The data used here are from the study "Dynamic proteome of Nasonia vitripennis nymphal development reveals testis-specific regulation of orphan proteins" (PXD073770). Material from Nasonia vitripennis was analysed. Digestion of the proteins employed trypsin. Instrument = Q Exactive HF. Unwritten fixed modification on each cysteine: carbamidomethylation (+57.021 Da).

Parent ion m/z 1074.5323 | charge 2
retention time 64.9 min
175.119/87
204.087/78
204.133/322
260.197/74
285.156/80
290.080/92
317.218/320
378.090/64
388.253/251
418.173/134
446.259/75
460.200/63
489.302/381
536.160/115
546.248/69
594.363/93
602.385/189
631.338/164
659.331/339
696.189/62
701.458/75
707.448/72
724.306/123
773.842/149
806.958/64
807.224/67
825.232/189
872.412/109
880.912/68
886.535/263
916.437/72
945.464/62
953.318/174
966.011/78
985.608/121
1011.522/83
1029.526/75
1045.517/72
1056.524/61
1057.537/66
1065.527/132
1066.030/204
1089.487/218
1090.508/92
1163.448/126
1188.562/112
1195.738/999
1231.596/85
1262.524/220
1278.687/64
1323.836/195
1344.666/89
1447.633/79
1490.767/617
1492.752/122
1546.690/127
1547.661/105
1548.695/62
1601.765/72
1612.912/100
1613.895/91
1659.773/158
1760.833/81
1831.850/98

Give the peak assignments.
204.133 → y2+
285.156 → int(VGQ)
290.080 → int(CE)
317.218 → y3+
378.090 → b3+
388.253 → y4+
418.173 → int(CEK)
489.302 → y5+
536.160 → b5+
594.363 → int(PIVGQV)
602.385 → y6+
696.189 → b6+
701.458 → y7+
724.306 → b13++
773.842 → b14++
806.958 → y15++
807.224 → b7-H2O+
825.232 → b7+
872.412 → b16-NH3++
880.912 → b16++
886.535 → y9+
916.437 → b17++
953.318 → b8+
966.011 → y18++
985.608 → y10+
1065.527 → precursor-H2O++
1066.030 → precursor-NH3++
1163.448 → b10+
1195.738 → y12+
1262.524 → b11+
1323.836 → y13+
1447.633 → b13+
1546.690 → b14+
1612.912 → y15+
1659.773 → b15+
1760.833 → b16+
1831.850 → b17+

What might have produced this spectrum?
1) GCCSACEKPIVGQVITALGK, probability 99%
Looks chimeric with: KACWIPDEKEGYLLGEIK/2 at m/z 1075.05, with y2+ 260.197, y4+ 446.259, b4+ 546.248, b5+ 659.331, y11+ 1278.687, y13+ 1490.767